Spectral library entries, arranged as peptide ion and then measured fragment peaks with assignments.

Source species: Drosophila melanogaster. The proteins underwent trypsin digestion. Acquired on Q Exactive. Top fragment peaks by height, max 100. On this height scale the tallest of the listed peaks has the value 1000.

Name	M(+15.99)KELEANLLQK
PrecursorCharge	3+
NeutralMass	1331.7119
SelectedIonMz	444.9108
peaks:
peak_mz=101.069 | intensity=70 | label=Q immonium
peak_mz=102.055 | intensity=163 | label=E immonium
peak_mz=116.627 | intensity=14
peak_mz=120.081 | intensity=28
peak_mz=129.065 | intensity=19
peak_mz=129.102 | intensity=228 | label=y1-H2O
peak_mz=130.050 | intensity=48
peak_mz=130.086 | intensity=80 | label=y1-NH3
peak_mz=131.118 | intensity=55
peak_mz=136.075 | intensity=14
peak_mz=141.066 | intensity=17
peak_mz=147.112 | intensity=113 | label=y1
peak_mz=149.045 | intensity=26
peak_mz=165.069 | intensity=23
peak_mz=167.056 | intensity=152
peak_mz=186.087 | intensity=64
peak_mz=187.107 | intensity=18
peak_mz=200.140 | intensity=31
peak_mz=212.140 | intensity=20 | label=b2-CH4SO
peak_mz=213.639 | intensity=35
peak_mz=225.042 | intensity=22
peak_mz=225.124 | intensity=26
peak_mz=227.175 | intensity=18
peak_mz=228.135 | intensity=35
peak_mz=239.149 | intensity=23
peak_mz=240.133 | intensity=64
peak_mz=242.149 | intensity=99
peak_mz=244.166 | intensity=44
peak_mz=245.638 | intensity=43
peak_mz=250.482 | intensity=20
peak_mz=252.213 | intensity=20
peak_mz=254.149 | intensity=17
peak_mz=257.161 | intensity=115 | label=y2-H2O
peak_mz=258.145 | intensity=258 | label=y2-NH3
peak_mz=275.171 | intensity=128 | label=y2
peak_mz=276.138 | intensity=37 | label=b2
peak_mz=292.157 | intensity=27
peak_mz=297.120 | intensity=21
peak_mz=299.169 | intensity=26 | label=int. ANL
peak_mz=341.017 | intensity=34
peak_mz=341.183 | intensity=28 | label=b3-CH4SO
peak_mz=353.218 | intensity=23
peak_mz=359.028 | intensity=1000
peak_mz=367.230 | intensity=23
peak_mz=388.255 | intensity=304 | label=y3
peak_mz=405.180 | intensity=106 | label=b3
peak_mz=429.089 | intensity=35
peak_mz=478.259 | intensity=22
peak_mz=501.340 | intensity=138 | label=y4
peak_mz=518.263 | intensity=93 | label=b4
peak_mz=598.346 | intensity=45 | label=y5-NH3
peak_mz=599.357 | intensity=16
peak_mz=615.379 | intensity=123 | label=y5
peak_mz=647.307 | intensity=44 | label=b5
peak_mz=669.390 | intensity=58 | label=y6-NH3
peak_mz=686.416 | intensity=160 | label=y6
peak_mz=718.341 | intensity=30 | label=b6
peak_mz=832.382 | intensity=77 | label=b7
peak_mz=865.079 | intensity=28
peak_mz=915.103 | intensity=28
peak_mz=980.682 | intensity=34
P(correct): 99%

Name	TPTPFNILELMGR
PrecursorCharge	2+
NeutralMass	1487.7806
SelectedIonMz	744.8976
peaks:
peak_mz=120.081 | intensity=25 | label=F immonium
peak_mz=153.102 | intensity=10
peak_mz=171.113 | intensity=155 | label=a2
peak_mz=175.119 | intensity=12 | label=y1
peak_mz=199.108 | intensity=249 | label=b2
peak_mz=217.134 | intensity=60 | label=int. PF-CO
peak_mz=232.141 | intensity=34 | label=y2
peak_mz=238.119 | intensity=28
peak_mz=245.129 | intensity=45 | label=int. PF
peak_mz=256.129 | intensity=21
peak_mz=282.145 | intensity=26 | label=b3-H2O
peak_mz=300.155 | intensity=85 | label=b3
peak_mz=328.164 | intensity=32
peak_mz=359.170 | intensity=69 | label=int. PFN
peak_mz=363.181 | intensity=33 | label=y3
peak_mz=444.260 | intensity=20
peak_mz=460.220 | intensity=11 | label=int. TPFN
peak_mz=472.255 | intensity=23 | label=int. PFNI
peak_mz=476.264 | intensity=98 | label=y4
peak_mz=586.808 | intensity=12 | label=y10-NH3++
peak_mz=595.824 | intensity=47
peak_mz=605.309 | intensity=108 | label=y5
peak_mz=609.775 | intensity=23
peak_mz=637.342 | intensity=47
peak_mz=645.844 | intensity=42 | label=y11++
peak_mz=646.348 | intensity=80
peak_mz=718.391 | intensity=244 | label=y6
peak_mz=735.889 | intensity=12 | label=precursor-H2O++
peak_mz=736.385 | intensity=42 | label=precursor-NH3++
peak_mz=831.476 | intensity=104 | label=y7
peak_mz=945.518 | intensity=224 | label=y8
peak_mz=1016.579 | intensity=15
peak_mz=1092.584 | intensity=100 | label=y9
peak_mz=1189.640 | intensity=1000 | label=y10
peak_mz=1246.636 | intensity=17
peak_mz=1272.674 | intensity=149 | label=y11-H2O
peak_mz=1290.692 | intensity=122 | label=y11
peak_mz=1387.728 | intensity=20 | label=y12
peak_mz=1488.788 | intensity=257 | label=precursor
P(correct): 99%